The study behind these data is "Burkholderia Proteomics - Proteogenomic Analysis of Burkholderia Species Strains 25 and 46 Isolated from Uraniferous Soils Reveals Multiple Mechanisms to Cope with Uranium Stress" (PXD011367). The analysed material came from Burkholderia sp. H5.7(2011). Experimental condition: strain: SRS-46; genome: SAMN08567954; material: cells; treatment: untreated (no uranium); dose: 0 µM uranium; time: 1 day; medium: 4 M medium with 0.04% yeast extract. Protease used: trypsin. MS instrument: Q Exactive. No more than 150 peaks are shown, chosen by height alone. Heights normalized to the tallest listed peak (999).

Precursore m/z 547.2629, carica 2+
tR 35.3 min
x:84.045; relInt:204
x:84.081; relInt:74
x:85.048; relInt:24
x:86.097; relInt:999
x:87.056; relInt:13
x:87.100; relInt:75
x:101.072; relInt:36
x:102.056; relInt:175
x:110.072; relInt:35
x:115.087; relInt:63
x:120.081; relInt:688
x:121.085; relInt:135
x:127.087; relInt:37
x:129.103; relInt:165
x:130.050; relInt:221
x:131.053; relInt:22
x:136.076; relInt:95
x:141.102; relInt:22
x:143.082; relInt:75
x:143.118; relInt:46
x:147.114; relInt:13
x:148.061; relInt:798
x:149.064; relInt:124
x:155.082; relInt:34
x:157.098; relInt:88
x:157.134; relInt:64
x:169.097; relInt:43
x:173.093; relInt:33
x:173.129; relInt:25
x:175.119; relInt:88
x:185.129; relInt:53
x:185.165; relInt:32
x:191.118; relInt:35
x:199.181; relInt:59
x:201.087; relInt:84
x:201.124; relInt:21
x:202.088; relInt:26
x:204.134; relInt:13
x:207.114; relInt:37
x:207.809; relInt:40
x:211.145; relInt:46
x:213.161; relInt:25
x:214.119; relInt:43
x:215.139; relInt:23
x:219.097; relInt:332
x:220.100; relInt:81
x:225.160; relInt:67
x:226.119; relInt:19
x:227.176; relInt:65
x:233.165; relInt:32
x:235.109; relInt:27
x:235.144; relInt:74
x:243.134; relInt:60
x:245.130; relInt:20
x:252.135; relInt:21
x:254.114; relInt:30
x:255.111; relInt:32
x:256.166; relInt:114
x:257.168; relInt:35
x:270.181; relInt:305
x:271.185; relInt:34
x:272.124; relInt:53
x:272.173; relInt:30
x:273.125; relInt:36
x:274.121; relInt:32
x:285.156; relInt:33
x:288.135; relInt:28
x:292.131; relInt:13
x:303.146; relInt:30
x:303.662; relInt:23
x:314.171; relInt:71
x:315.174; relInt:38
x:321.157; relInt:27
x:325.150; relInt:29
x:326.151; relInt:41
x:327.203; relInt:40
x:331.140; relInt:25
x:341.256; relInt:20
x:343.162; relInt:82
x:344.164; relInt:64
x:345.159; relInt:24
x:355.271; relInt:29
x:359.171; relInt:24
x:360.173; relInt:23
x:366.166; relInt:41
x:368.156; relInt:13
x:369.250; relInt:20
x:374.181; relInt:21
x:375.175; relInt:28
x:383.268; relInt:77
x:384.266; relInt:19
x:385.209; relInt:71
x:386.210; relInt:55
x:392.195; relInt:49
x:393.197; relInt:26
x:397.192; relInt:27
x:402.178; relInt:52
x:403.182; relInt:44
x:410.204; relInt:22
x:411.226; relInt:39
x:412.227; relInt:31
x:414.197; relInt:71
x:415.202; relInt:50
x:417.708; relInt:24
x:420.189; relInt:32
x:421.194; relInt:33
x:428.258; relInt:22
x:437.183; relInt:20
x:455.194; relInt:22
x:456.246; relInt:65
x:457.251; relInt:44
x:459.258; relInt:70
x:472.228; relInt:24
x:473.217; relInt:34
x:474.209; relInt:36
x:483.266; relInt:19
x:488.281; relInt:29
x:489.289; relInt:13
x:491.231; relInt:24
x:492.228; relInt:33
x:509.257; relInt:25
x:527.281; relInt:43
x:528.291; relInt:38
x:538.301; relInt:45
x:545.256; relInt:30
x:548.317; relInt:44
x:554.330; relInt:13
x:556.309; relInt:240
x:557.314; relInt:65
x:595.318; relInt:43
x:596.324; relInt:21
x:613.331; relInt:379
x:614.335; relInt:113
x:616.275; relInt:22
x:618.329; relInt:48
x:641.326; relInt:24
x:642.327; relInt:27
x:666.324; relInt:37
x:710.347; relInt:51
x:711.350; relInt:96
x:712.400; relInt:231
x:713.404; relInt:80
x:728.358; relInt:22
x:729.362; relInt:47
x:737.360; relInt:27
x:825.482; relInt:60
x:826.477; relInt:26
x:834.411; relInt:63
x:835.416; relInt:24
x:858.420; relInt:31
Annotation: y1+ +E = 148.06; y2+ +A = 219.10; y3+ +F = 366.17; b2+ +AA = 143.08; b3+ +I = 256.17; b4+ +E = 385.21; b5+ +A = 456.25; b6+ +A = 527.28; b8+ +GG = 641.33; b9+ +S = 728.36; y1-H2O+ = 130.05; y2-H2O+ = 201.09; b9-H2O+ = 710.35; a2+ = 115.09; int(AI-CO) = 157.13; int(AI) = 185.13; int(SF-CO) = 207.11; int(IE-CO) = 215.14; int(SF) = 235.11; int(IE) = 243.13; int(EAA-H2O) = 254.11; int(EAA) = 272.12; int(GSF-H2O) = 274.12; int(GSF) = 292.13; int(AIE) = 314.17; imm E-H2O = 84.05; imm L/I = 86.10; imm E = 102.06; imm F = 120.08; imm E-H2O isotope = 85.05; imm L/I isotope = 87.10; imm F isotope = 121.09; y1-H2O+ isotope = 131.05; y1+ isotope = 149.06; y2+ isotope = 220.10; b3+ isotope = 257.17
Likeliest peptide: AAIEAAGGSFAE
Estimated probability: 99%
Error: +2.3 ppm | Intensity explained: 48% | Bonds covered: 9 of 11 | Observed mass: 1092.511 Da | Order not fixed by the main ion series: none
Another precursor seems to contribute: GVLLVGPPGTGK (2+, m/z 547.83): y1+ = 147.11; b2+ = 157.10; y2+ = 204.13; b3+ = 270.18; b4+ = 383.27; y5+ = 459.26; y6+ = 556.31; y7+ = 613.33; y8+ = 712.40; y9+ = 825.48